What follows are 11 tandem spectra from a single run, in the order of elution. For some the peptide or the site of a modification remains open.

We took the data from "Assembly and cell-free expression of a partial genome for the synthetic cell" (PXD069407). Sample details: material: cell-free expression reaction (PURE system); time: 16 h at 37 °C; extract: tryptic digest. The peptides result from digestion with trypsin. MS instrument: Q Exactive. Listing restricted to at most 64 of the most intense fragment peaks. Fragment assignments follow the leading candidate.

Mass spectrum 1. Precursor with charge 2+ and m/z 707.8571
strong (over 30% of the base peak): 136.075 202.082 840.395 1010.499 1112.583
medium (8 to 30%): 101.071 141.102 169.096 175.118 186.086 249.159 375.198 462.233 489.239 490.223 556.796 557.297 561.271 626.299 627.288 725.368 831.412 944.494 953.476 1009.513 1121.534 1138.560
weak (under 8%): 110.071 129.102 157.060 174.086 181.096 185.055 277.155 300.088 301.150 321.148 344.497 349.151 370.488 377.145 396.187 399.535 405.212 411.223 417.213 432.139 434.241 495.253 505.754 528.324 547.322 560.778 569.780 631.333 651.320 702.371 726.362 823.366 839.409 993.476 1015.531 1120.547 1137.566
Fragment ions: 175.118 y1; 375.198 y3; 489.239 y4; 626.299 y5; 725.368 y6; 840.395 y7; 953.476 y8; 1010.499 y9; 505.754 y9^2+; 1138.560 y10; 569.780 y10^2+; 651.320 y11^2+; 277.155 b2; 405.212 b3; 462.233 b4; 823.366 y7-17; 993.476 y9-17; 1120.547 y10-18; 1121.534 y10-17; 560.778 y10-18^2+; 561.271 y10-17^2+; 249.159 a2; 434.241 a4; 186.086 internal-QG; 349.151 internal-YQG; 101.071 imm(Q); 110.071 imm(H); 136.075 imm(Y)
Candidates:
1. LYQGIN(deam)VHNAER, 60%
2. LYQGINVHN(deam)AER, 35%
The fragments leave the site open.
Measured neutral mass: 1413.700 Da

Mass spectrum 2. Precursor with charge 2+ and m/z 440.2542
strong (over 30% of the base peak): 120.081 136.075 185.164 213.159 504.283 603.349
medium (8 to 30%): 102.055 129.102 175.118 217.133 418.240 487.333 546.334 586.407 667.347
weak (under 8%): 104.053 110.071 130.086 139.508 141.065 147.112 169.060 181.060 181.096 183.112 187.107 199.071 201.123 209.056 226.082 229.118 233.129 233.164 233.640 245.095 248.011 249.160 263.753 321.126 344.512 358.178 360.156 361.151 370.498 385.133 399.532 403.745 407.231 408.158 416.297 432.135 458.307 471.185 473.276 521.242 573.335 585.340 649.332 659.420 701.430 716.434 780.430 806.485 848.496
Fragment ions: 147.112 y1; 407.231 y3; 504.283 y4; 667.347 y5; 780.430 y6; 213.159 b2; 473.276 b4; 129.102 y1-18; 130.086 y1-17; 603.349 y5-64; 716.434 y6-64; 185.164 a2; 245.095 internal-PM(ox); 358.178 internal-PM(ox)L; 408.158 internal-YPM(ox); 521.242 internal-LYPM(ox); 104.053 imm(M); 136.075 imm(Y)
Candidates:
1. VLYPM(ox)LK, 99%
Mods: oxidation on M5; Molecular formula: C42H70N8O10S; Precursor mass error: +0.3 ppm; Measured neutral mass: 878.494 Da

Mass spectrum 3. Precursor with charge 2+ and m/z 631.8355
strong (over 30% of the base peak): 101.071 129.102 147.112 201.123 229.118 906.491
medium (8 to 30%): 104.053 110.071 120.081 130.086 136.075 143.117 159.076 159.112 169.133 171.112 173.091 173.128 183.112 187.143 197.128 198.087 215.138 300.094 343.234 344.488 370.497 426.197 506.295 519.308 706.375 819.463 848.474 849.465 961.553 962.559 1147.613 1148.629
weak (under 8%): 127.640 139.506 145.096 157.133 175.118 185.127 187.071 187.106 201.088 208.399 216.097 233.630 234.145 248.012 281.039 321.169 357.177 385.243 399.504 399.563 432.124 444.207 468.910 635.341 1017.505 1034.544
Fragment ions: -
Candidates: no peptide assigned
Measured neutral mass: 1261.656 Da

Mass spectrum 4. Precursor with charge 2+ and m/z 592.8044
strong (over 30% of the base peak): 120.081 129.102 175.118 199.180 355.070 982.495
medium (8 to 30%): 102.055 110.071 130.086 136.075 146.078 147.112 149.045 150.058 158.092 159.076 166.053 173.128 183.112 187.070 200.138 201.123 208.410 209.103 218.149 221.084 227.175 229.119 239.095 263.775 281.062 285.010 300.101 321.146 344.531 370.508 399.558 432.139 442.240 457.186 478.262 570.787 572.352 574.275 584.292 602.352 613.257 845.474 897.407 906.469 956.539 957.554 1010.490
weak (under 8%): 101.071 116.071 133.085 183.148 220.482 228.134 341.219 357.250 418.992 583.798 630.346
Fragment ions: -
Candidates: unidentified
Measured neutral mass: 1183.594 Da

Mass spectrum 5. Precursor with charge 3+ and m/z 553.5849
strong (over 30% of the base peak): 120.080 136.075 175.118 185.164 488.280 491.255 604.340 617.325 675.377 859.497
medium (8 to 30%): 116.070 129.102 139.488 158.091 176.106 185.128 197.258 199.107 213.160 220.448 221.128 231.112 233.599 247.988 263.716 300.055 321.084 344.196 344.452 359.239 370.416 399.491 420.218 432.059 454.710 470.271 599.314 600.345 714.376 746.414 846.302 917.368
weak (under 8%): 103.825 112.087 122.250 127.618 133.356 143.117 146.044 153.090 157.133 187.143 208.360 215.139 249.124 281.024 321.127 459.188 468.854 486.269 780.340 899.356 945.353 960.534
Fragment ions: 175.118 y1; 359.239 y3; 488.280 y4; 617.325 y5; 714.376 y6; 780.340 y13^2+; 213.160 b2; 846.302 b7; 945.353 b8; 158.091 y1-17; 470.271 y4-18; 599.314 y5-18; 185.164 a2; 917.368 a8; 112.087 imm(R-17); 136.075 imm(Y)
Candidates:
1. VLYEMDGVPEELAR with a calcium ion in place of two protons (+37.947 Da) (unlocalised), 90%
Measured neutral mass: 1657.733 Da

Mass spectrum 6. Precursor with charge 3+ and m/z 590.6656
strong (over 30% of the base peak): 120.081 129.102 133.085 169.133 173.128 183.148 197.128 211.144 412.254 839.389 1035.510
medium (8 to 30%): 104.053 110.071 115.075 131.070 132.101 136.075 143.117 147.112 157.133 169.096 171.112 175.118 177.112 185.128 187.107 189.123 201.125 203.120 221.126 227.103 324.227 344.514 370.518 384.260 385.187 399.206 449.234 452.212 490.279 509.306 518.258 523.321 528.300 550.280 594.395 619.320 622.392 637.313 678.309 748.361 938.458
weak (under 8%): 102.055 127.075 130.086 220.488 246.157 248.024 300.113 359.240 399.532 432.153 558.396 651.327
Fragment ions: 147.112 y1; 449.234 y4; 550.280 y5; 637.313 y6; 839.389 y8; 938.458 y9; 1035.510 y10; 518.258 y10^2+; 185.128 b2; 412.254 b5; 509.306 b6; 622.392 b7; 129.102 y1-18; 130.086 y1-17; 157.133 a2; 384.260 a5; 594.395 a7; 324.227 internal-PII; 399.206 internal-PVCV
Candidates:
1. IAAGVPIIPVCVSTTSNK, 99%
Mods: none; Molecular formula: C78H136N20O24S; Precursor mass error: -0.4 ppm; Measured neutral mass: 1768.975 Da

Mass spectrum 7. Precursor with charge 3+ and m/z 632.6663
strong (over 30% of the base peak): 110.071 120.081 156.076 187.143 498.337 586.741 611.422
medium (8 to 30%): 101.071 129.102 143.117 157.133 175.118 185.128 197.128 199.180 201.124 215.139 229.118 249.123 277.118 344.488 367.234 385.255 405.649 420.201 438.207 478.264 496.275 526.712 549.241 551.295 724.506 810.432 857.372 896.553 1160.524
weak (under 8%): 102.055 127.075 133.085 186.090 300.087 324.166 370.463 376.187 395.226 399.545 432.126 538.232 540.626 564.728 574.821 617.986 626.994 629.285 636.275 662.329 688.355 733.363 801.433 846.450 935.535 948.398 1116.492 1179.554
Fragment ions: 175.118 y1; 385.255 y3; 498.337 y4; 611.422 y5; 724.506 y6; 896.553 y8; 810.432 y14^2+; 540.626 y14^3+; 277.118 b2; 376.187 b3; 586.741 b10^2+; 801.433 y14-18^2+; 249.123 a2; 626.994 parent-17^3+; 102.055 imm(E); 120.081 imm(F)
Candidates:
1. FEVEKDTIGDIIILPR plus a calcium ion in place of two protons (+37.947 Da), site not determined, 90%
Measured neutral mass: 1894.977 Da

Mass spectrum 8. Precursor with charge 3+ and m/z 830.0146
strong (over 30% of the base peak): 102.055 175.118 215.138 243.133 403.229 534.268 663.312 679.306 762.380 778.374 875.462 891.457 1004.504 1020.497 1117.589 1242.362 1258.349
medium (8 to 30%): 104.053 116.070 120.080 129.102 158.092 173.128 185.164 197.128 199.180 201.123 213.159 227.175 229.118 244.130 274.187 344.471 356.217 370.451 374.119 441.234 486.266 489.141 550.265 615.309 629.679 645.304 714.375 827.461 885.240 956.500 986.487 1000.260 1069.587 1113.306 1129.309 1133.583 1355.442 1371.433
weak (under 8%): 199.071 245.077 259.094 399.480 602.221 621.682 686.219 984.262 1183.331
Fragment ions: 175.118 y1; 274.187 y2; 403.229 y3; 534.268 y4; 663.312 y5; 762.380 y6; 875.462 y7; 1004.504 y8; 1117.589 y9; 885.240 b5; 1000.260 b6; 1129.309 b7; 1258.349 b8; 1371.433 b9; 158.092 y1-17; 645.304 y5-18; 986.487 y8-18; 185.164 internal-LV-28; 199.180 internal-LL-28; 201.123 internal-VE-28; 213.159 internal-LV; 215.138 internal-EL-28; 227.175 internal-LL; 229.118 internal-VE; 243.133 internal-EL; 245.077 internal-DE; 259.094 internal-EE; 356.217 internal-ELL; 374.119 internal-DEE; 489.141 internal-DDEE; 102.055 imm(E); 104.053 imm(M)
Candidates:
1. C(gsh)DM(ox)VDDEELLELVEMEVR, 85%
Mods: glutathionylation on C1 and oxidation on M3; Molecular formula: C99H162N24O42S4; Precursor mass error: +2.3 ppm; Measured neutral mass: 2487.022 Da

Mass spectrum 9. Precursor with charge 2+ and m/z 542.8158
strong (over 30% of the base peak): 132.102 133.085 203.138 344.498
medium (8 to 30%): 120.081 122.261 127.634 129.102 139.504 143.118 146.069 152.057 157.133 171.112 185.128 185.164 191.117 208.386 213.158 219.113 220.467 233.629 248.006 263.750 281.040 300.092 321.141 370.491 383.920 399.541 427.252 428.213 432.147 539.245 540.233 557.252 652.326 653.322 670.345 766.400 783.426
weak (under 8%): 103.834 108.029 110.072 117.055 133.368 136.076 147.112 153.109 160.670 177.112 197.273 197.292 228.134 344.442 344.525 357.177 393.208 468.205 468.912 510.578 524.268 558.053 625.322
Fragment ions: 132.102 y1; 203.138 y2; 357.177 b3; 557.252 b5; 670.345 b6; 783.426 b7; 185.128 y2-18; 468.205 b4-18; 539.245 b5-18; 540.233 b5-17; 652.326 b6-18; 653.322 b6-17; 766.400 b7-17; 427.252 internal-LEAL; 428.213 internal-NLEA
Candidates:
1. ENLEALLVAL, 99%
Mods: none; Molecular formula: C49H85N11O16; Precursor mass error: -0.5 ppm; Measured neutral mass: 1083.617 Da

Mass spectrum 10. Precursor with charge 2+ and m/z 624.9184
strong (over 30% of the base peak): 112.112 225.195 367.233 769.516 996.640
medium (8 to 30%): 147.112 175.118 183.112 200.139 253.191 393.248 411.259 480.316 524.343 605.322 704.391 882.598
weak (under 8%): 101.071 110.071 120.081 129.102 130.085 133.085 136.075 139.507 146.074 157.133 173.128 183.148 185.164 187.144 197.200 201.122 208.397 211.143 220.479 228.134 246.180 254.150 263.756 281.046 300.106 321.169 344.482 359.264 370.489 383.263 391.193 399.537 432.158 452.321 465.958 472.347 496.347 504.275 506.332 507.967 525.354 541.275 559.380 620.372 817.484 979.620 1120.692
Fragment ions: 147.112 y1; 246.180 y2; 359.264 y3; 472.347 y4; 559.380 y5; 769.516 y7; 882.598 y8; 996.640 y9; 253.191 b2; 367.233 b3; 480.316 b4; 129.102 y1-18; 130.085 y1-17; 979.620 y9-17; 112.112 a1; 225.195 a2; 452.321 a4; 173.128 internal-LS-28; 183.112 internal-LS-18; 183.148 internal-LP-28; 200.139 internal-LN-28; 201.122 internal-LS; 211.143 internal-LP; 228.134 internal-LN; 411.259 internal-LPLS; 524.343 internal-PLSIL
Candidates:
1. (+26)-LLNLPLSILVK, 85%
Mods: an acetaldehyde adduct on the N-terminus; Precursor mass error: +0.4 ppm; Measured neutral mass: 1247.822 Da

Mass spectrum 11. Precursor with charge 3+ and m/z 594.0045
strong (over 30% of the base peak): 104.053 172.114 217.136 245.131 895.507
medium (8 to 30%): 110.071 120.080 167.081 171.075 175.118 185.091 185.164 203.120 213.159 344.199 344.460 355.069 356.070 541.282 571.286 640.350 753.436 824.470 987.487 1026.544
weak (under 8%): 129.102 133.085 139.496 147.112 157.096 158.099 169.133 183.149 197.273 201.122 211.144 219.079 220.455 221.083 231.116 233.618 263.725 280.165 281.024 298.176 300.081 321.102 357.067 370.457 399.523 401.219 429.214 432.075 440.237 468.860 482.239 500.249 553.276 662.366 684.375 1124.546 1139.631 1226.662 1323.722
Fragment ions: 175.118 y1; 440.237 y3; 541.282 y4; 640.350 y5; 753.436 y6; 824.470 y7; 895.507 y8; 1026.544 y9; 1139.631 y10; 1226.662 y11; 1323.722 y12; 662.366 y12^2+; 245.131 b2; 344.199 b3; 217.136 a2; 157.096 internal-PS-28; 167.081 internal-PS-18; 183.149 internal-LP-28; 185.091 internal-PS; 185.164 internal-LV-28; 201.122 internal-SL; 211.144 internal-LP; 213.159 internal-LV; 280.165 internal-LPS-18; 298.176 internal-LPS; 429.214 internal-PSLM; 500.249 internal-PSLMA; 571.286 internal-PSLMAA; 104.053 imm(M); 110.071 imm(H)
Candidates:
1. MLVLPSLMAAIVTQHR, 99%
Mods: none; Molecular formula: C79H138N22O20S2; Precursor mass error: +1.0 ppm; Measured neutral mass: 1778.992 Da